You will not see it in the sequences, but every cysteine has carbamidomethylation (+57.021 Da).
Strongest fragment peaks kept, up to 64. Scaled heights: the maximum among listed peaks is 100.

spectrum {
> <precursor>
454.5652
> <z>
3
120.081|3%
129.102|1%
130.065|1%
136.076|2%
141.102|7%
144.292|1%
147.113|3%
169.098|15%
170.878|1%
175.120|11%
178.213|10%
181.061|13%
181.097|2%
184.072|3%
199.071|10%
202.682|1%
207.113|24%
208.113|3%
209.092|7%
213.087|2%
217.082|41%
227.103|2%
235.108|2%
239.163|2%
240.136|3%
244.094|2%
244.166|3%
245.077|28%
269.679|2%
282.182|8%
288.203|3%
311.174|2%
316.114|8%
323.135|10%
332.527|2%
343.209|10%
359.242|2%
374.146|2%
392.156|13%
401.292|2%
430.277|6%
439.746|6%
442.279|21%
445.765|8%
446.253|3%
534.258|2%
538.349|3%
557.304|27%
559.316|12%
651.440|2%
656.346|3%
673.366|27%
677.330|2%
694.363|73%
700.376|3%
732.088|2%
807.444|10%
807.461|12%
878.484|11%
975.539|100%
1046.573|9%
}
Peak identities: 175.120 = y1; 343.209 = y3; 442.279 = y4; 557.304 = y5; 694.363 = y6; 807.444 = y7; 878.484 = y8; 439.746 = y8^2+; 975.539 = y9; 1046.573 = y10; 245.077 = b2; 316.114 = b3; 217.082 = a2; 141.102 = int. AP-28; 169.098 = int. AP; 240.136 = int. AAP; 282.182 = int. PAL; 311.174 = int. AAPA
Leading candidate: DEAAPALHDVPAR
ID confidence: 99%
PTMs: none; Monoisotopic mass: 1360.6735 Da; Bonds covered: 10 of 12; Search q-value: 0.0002; From protein: Uncharacterized protein LOC113492257 isoform X1 (LOC113492258, A0A7E5VB23); Protein positions: 398-410; Species: Trichoplusia ni; Order taken from the database: D1-E2, P11-A12

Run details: Organisms in this study: Spodoptera frugiperda and Trichoplusia ni. Sample details: strain: High Five; material: cells; extract: tryptic peptides, high pH reversed-phase prefractionated; method: MaxQuant Andromeda peak list, HCD FTMS. Peptides were generated by digestion with trypsin. Where isotope peaks gave a fragment's charge, it was converted to its singly charged m/z.